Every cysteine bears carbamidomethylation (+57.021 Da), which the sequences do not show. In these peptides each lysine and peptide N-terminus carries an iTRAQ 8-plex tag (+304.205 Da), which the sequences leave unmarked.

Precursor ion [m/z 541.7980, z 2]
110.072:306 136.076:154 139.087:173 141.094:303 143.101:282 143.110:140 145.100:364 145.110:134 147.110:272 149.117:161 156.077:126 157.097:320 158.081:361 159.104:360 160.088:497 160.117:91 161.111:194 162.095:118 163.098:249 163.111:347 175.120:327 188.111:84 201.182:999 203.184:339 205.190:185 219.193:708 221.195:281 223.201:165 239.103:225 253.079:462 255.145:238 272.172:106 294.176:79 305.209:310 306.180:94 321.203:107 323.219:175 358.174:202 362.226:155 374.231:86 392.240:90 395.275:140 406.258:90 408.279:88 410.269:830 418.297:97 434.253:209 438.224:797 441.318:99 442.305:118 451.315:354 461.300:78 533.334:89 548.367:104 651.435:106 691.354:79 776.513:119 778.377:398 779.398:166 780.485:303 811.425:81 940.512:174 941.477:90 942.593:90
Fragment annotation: nothing assigned
Proposed peptides: not identified

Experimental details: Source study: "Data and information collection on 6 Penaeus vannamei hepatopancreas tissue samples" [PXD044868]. The material is from Penaeus vannamei. Sample details: material: hepatopancreas; treatment: white spot syndrome virus infection; time: 12 h post infection. Proteolysis: trypsin. What were the spectra measured on? Q Exactive HF.